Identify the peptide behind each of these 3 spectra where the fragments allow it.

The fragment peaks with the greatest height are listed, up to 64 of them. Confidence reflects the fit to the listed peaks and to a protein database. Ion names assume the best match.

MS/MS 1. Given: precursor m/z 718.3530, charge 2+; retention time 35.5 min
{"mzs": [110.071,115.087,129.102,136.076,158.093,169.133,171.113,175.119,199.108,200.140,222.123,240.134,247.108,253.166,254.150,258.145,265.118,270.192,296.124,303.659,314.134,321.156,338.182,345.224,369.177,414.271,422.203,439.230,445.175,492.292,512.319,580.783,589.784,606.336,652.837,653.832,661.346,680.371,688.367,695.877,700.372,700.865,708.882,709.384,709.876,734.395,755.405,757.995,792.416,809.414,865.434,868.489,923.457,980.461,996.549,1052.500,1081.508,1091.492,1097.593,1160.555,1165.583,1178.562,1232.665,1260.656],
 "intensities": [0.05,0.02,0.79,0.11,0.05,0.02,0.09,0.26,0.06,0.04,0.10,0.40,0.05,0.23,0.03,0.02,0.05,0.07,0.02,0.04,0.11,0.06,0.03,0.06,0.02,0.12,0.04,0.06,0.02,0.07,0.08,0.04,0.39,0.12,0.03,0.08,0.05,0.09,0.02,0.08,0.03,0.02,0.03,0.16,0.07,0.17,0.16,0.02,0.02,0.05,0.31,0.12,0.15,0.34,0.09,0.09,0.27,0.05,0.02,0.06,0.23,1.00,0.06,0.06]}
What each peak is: {"y10": 1178.562, "b2-H2O": 240.134, "y10++": 589.784, "y8": 980.461, "y7": 865.434, "y9": 1081.508, "y1": 175.119, "y6": 734.395, "y5": 606.336, "int. PTD": 314.134, "int. GL": 171.113, "y11++": 653.832, "y4": 492.292, "y2-H2O": 270.192, "y10-H2O": 1160.555, "y3": 345.224, "int. PT": 199.108, "b9": 1091.492, "y1-NH3": 158.093, "y10-H2O++": 580.783, "b2": 258.145, "int. PTD-H2O": 296.124, "int. PTDM": 445.175}
ID: EKPTDMQNFGLR, 99%
Taxon: Homo sapiens
Order not fixed by the main ion series: G10-L11

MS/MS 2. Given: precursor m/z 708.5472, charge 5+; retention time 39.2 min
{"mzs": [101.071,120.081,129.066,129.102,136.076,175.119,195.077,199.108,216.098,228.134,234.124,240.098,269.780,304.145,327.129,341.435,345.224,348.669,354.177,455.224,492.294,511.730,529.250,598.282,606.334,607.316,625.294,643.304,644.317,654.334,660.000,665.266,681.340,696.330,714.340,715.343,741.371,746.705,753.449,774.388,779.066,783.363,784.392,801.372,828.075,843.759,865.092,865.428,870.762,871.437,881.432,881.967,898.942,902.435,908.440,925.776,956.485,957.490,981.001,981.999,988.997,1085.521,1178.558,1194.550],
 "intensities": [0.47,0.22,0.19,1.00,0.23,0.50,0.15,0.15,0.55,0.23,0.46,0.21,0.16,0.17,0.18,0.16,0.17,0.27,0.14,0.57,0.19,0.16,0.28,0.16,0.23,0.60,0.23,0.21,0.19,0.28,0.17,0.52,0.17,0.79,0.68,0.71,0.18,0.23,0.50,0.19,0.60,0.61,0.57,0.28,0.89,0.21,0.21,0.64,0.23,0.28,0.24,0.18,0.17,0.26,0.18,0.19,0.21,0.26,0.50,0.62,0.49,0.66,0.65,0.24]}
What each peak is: {"y21+++": 828.075, "b7-H2O": 696.330, "b7": 714.340, "y10": 1178.558, "y7": 865.428, "b8-H2O": 783.363, "y20+++": 779.066, "b4": 455.224, "y1": 175.119, "y17++": 981.001, "immonium Q": 101.071, "y17+++": 654.334, "b8": 801.372, "y5": 606.334, "y22+++": 870.762, "b6-H2O": 625.294, "immonium F": 120.081, "b6": 643.304, "y4": 492.294, "y19+++": 741.371, "y3": 345.224, "b2": 199.108, "int. PQQ": 354.177}
ID: TPQQTSASQQM[Oxidation]LNFPDKGKEKPTDMQNFGLR, 75%; alternatively TPQQTSASQQMLNFPDKGKEKPTDM[Oxidation]QNFGLR, 25%
Localization is not certain.
Taxon: Homo sapiens

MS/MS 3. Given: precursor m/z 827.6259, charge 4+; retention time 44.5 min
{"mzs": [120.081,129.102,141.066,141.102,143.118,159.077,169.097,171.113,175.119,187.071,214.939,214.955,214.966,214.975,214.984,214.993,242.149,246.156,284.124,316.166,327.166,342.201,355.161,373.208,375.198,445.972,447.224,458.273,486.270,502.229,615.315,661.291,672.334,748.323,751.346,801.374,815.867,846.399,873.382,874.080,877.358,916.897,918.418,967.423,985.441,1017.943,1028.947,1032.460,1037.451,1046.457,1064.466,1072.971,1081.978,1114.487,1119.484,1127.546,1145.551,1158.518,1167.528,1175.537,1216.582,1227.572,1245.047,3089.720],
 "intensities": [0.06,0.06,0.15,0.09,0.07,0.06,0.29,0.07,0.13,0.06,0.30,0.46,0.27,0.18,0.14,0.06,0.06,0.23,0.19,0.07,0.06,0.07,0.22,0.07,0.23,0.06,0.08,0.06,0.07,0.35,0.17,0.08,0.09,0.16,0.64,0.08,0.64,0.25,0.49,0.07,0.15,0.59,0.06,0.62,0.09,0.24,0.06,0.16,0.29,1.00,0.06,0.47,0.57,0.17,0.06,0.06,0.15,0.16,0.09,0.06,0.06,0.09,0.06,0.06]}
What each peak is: {"y19++": 1046.457, "y13++": 751.346, "y14++": 815.867, "y17++": 967.423, "y16++": 916.897, "y20++": 1081.978, "y15++": 873.382, "y20-H2O++": 1072.971, "b5": 502.229, "int. PA": 169.097, "y19-H2O++": 1037.451, "y18++": 1017.943, "y2": 246.156, "y3": 375.198, "b4": 355.161, "b3": 284.124, "int. PAFGLE": 615.315, "y22-NH3++": 1158.518, "y7": 748.323, "b11": 1032.460, "b12": 1145.551, "y8": 877.358, "y1": 175.119, "int. PA-CO": 141.102, "b7": 672.334, "int. FGLE": 447.224, "b8": 801.374, "y6": 661.291, "int. GL-CO": 143.118, "int. PAFGL": 486.270, "int. GL": 171.113, "int. PAF": 316.166, "b12-H2O": 1127.546, "b13": 1216.582, "b2": 187.071, "immonium F": 120.081, "a2": 159.077, "y10": 1119.484, "a4": 327.166, "y24-H2O++": 1245.047, "int. GIA": 242.149}
ID: ADPAFGLESSGIAGTTSDEPERIEESGNDEAR, 98%
Taxon: Homo sapiens
Order not fixed by the main ion series: A1-D2, G6-L7, S9-G11, P20-R22, I23-E24, G27-D29

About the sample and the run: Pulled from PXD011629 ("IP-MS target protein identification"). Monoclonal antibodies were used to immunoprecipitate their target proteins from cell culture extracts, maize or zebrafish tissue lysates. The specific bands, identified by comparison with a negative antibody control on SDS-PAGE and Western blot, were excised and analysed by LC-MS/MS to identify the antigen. Antibody cross-linked to CNBr-activated Sepharose 4B, pull-down from membrane or nuclear extracts; target band excised from Coomassie-stained SDS-PAGE, in-gel digested; LC-MS/MS on Q Exactive or LTQ Orbitrap Velos. The protease here was trypsin. Fragmented using HCD.